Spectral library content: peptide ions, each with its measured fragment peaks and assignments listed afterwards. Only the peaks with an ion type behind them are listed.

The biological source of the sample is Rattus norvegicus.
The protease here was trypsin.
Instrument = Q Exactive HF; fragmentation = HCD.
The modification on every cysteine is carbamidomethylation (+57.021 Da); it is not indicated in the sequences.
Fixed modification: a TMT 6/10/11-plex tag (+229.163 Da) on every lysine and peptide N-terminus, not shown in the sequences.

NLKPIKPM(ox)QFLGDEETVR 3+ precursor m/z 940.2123
(175.119 8) (y(1)),(230.171 9) (whole tag),(344.214 3) (b(1)),(375.236 4) (y(3))
(407.784 2) (b(3)++),(457.302 2) (b(2)),(504.276 3) (y(4)),(633.321 12) (y(5))
(691.480 19) (b(6)++),(805.377 2) (y(7)),(814.561 9) (b(3)),(918.883 100) (parent-CH4SO+++)
(934.207 4) (parent-H2O+++),(934.540 8) (parent-NH3+++),(971.040 4) (y(15)-CH4SO++),(1003.039 3) (y(15)++)
(1024.699 2) (b(5)),(1065.532 2) (y(9)),(1093.661 5) (b(13)++),(1193.598 1) (y(10))
(1373.682 4) (y(12)-CH4SO),(1437.651 4) (y(12))
Confidence in the match: 99%

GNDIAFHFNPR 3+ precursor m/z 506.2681
(110.072 88) (imm. H),(112.087 5) (imm. R-NH3),(120.081 100) (imm. F),(158.093 5) (y(1)-NH3)
(175.119 20) (y(1)),(230.171 29) (whole tag),(255.145 15) (y(2)-NH3),(272.173 10) (y(2))
(285.135 13) (internal-FH),(335.675 28) (y(5)++),(369.187 8) (y(3)-NH3),(386.214 12) (y(3))
(401.233 14) (b(2)),(516.262 97) (b(3)),(533.283 54) (y(4)),(629.348 30) (b(4))
(670.341 34) (y(5)),(672.387 4) (a(5)),(700.382 46) (b(5)),(817.407 18) (y(6))
(847.458 20) (b(6)),(888.446 14) (y(7))
Confidence in the match: 99%

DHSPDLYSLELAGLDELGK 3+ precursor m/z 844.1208
(136.076 8) (imm. Y),(173.128 5) (internal-SL-CO),(201.124 10) (internal-SL),(230.171 18) (whole tag)
(242.150 6) (internal-LAG),(243.135 6) (internal-LE),(376.275 26) (y(1)),(391.187 21) (b(5)++)
(433.298 96) (y(2)),(443.249 6) (internal-SLEL),(447.730 37) (b(6)++),(482.258 7) (b(2))
(529.262 27) (b(7)++),(546.381 42) (y(3)),(563.773 72) (b(8)-H2O++),(569.287 21) (b(3))
(572.779 37) (b(8)++),(620.315 37) (b(9)-H2O++),(629.323 10) (b(9)++),(657.413 8) (y(4)-H2O)
(675.426 32) (y(4)),(684.837 9) (b(10)-H2O++),(693.842 100) (b(10)++),(750.382 20) (b(11)++)
(781.369 15) (b(5)),(785.897 8) (b(12)++),(790.453 65) (y(5)),(814.411 7) (b(13)++)
(894.452 16) (b(6)),(903.538 20) (y(6)),(960.558 81) (y(7)),(1031.596 38) (y(8))
(1057.524 22) (b(7)),(1126.540 5) (b(8)-H2O),(1273.721 6) (y(10)),(1386.682 9) (b(10))
Confidence in the match: 99%

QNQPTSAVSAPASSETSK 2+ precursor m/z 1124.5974
(230.171 38) (whole tag),(330.234 5) (a(1)),(358.229 28) (b(1)),(376.276 19) (y(1))
(463.309 17) (y(2)),(472.274 24) (b(2)),(564.356 23) (y(3)),(572.336 24) (a(3))
(600.332 100) (b(3)),(697.384 3) (b(4)),(780.435 8) (y(5)),(798.430 12) (b(5))
(867.459 16) (y(6)),(885.461 14) (b(6)),(928.508 4) (a(7)),(938.492 10) (y(7))
(956.503 28) (b(7)),(1017.555 5) (y(8)-H2O),(1035.552 95) (y(8)),(1038.549 4) (b(8)-NH3)
(1055.571 39) (b(8)),(1106.590 21) (y(9)),(1116.089 52) (parent-NH3++),(1142.601 22) (b(9))
(1185.639 4) (a(10)),(1193.623 46) (y(10)),(1213.639 41) (b(10)),(1292.687 18) (y(11))
(1381.731 3) (b(12)),(1450.766 11) (y(13)),(1648.866 45) (y(15)),(1684.851 4) (b(15))
(1890.968 7) (y(17))
Confidence in the match: 99%